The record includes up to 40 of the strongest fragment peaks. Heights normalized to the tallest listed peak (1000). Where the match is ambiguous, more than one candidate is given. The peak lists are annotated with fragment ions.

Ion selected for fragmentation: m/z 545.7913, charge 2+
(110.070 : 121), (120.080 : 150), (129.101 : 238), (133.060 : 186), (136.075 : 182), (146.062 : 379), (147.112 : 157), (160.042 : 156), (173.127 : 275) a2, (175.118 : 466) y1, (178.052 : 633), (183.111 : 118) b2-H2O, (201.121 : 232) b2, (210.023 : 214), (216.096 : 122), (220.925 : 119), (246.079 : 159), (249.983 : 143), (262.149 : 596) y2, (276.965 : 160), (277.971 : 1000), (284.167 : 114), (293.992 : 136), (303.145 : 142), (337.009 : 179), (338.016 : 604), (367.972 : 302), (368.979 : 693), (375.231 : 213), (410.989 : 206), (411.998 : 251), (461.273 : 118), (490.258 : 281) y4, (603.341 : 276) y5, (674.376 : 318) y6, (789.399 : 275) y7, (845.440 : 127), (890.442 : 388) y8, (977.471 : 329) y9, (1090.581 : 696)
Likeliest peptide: LSTDAILDSR
Est. probability: 99%
Other candidates: n/a
Modifications: none | Formula: C45H79N13O18 | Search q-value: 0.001 | Order taken from the database: L7-D8

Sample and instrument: Sample source (organism): Mus musculus. The sample: strain: EGFP-SSC cell line; material: spermatogonial stem cell lysate; time: 48 h differentiation co-culture; extract: biotin-streptavidin peptide pull-down, on-bead digest. Digestion protease: trypsin. Which instrument? Orbitrap Fusion Lumos. Fragment m/z values are singly charged equivalents where a charge could be assigned, and as recorded otherwise.